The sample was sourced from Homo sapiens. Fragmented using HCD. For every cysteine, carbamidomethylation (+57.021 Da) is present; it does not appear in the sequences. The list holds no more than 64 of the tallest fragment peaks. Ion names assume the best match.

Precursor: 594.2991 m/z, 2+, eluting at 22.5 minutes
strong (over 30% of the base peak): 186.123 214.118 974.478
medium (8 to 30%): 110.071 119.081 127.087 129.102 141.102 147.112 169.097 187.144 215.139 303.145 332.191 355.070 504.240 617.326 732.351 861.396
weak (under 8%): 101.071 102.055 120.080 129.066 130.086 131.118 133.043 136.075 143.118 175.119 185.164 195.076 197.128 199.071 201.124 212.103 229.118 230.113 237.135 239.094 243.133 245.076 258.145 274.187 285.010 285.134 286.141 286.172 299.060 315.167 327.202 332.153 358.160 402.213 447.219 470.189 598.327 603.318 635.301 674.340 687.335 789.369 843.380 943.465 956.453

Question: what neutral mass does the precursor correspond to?
1186.584 Da, obtained as 2 × (m/z − 1.00728).

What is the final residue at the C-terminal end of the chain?
That is lysine (K).

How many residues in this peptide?
Residues: 11.

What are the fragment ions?
147.11	y_1 +K
332.19	y_3 +GQ
447.22	y_4 +D
504.24	y_5 +G
617.33	y_6 +L
732.35	y_7 +D
861.40	y_8 +E
974.48	y_9 +L
214.12	b_2 +NV
327.20	b_3 +L
129.10	y_1-H2O
130.09	y_1-NH3
258.15	y_2-NH3
315.17	y_3-NH3
843.38	y_8-H2O
186.12	a_2
201.12	internal DL-CO
215.14	internal LE-CO
229.12	internal DL
243.13	internal LE
245.08	internal ED
286.14	internal DLG
358.16	internal LED
101.07	imm Q
102.06	imm E

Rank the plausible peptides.
NVLEDLGDGQK [high, 99%]